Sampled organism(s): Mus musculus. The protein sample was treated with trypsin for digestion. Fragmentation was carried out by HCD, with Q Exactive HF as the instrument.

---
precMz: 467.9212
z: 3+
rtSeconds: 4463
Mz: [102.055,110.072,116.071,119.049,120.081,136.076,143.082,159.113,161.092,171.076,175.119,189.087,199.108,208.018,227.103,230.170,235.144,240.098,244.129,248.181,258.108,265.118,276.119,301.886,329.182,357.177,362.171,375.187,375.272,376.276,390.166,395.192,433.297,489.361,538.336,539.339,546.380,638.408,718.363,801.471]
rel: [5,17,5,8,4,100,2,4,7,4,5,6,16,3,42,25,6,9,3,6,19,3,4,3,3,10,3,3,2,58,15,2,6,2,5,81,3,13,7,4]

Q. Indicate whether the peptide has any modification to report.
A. Yep: a TMT 6/10/11-plex tag on K10.

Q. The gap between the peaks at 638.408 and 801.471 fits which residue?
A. For a gap of 163.063, the match is tyrosine (Y), with residue mass 163.063.

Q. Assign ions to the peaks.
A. {"376.276": "y1", "539.339": "y2", "638.408": "y3", "801.471": "y4", "189.087": "b2", "276.119": "b3", "375.187": "b4", "171.076": "b2-H2O", "258.108": "b3-H2O", "357.177": "b4-H2O", "161.092": "a2", "199.108": "internal-PE-CO", "227.103": "internal-PE", "390.166": "internal-PEY", "102.055": "E immonium", "136.076": "Y immonium", "230.170": "whole tag"}

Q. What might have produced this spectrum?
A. TSSVPEYVYK(tmt) 0.99